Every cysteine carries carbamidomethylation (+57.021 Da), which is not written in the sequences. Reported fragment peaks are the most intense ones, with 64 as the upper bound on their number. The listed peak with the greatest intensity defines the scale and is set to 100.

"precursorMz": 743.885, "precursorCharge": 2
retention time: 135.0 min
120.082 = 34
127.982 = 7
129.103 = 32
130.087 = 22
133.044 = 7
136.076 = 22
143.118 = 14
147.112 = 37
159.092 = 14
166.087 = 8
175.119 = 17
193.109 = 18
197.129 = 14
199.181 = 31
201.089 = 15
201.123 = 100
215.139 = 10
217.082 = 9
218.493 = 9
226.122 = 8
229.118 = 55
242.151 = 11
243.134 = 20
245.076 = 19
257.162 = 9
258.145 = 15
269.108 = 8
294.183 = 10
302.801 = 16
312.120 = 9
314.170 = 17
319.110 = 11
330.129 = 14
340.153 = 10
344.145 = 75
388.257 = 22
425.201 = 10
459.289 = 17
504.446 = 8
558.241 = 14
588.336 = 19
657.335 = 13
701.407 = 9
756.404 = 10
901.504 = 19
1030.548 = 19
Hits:
1. VEDIEAEIEALQK (high)
PTMs: none
Calculated monoisotopic mass: 1485.7563 Da
Intensity explained: 65%
Bond coverage: 9 of 12
From protein: Proline/betaine transporter (MFS-family transporter) (proP, B4F186)
Residues: 475-487
Measured neutral mass: 1485.755 Da
Ions assigned:
120.082 = 34 = ?
127.982 = 7 = ?
129.103 = 32 = y(1)-H2O
130.087 = 22 = y(1)-NH3
133.044 = 7 = ?
136.076 = 22 = ?
143.118 = 14 = ?
147.112 = 37 = y(1)
159.092 = 14 = ?
166.087 = 8 = ?
175.119 = 17 = ?
193.109 = 18 = ?
197.129 = 14 = ?
199.181 = 31 = ?
201.089 = 15 = int EA
201.123 = 100 = a(2)
215.139 = 10 = int IE-CO
217.082 = 9 = int ED-CO
218.493 = 9 = ?
226.122 = 8 = ?
229.118 = 55 = b(2)
242.151 = 11 = int LQ
243.134 = 20 = int IE
245.076 = 19 = int ED
257.162 = 9 = y(2)-H2O
258.145 = 15 = y(2)-NH3
269.108 = 8 = ?
294.183 = 10 = ?
302.801 = 16 = ?
312.120 = 9 = int EAE-H2O
314.170 = 17 = int IEA
319.110 = 11 = ?
330.129 = 14 = int EAE
340.153 = 10 = ?
344.145 = 75 = b(3)
388.257 = 22 = y(3)
425.201 = 10 = ?
459.289 = 17 = y(4)
504.446 = 8 = ?
558.241 = 14 = ?
588.336 = 19 = y(5)
657.335 = 13 = ?
701.407 = 9 = y(6)
756.404 = 10 = ?
901.504 = 19 = y(8)
1030.548 = 19 = y(9)

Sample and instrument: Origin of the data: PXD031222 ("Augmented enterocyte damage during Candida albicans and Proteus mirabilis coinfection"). Species listed for the study: Candida albicans and Proteus mirabilis HI4320. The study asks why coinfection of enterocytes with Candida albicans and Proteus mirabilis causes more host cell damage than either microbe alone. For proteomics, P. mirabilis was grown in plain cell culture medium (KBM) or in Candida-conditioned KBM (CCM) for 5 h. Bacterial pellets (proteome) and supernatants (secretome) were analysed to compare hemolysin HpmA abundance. Proteolysis: trypsin. Acquired on Q Exactive HF.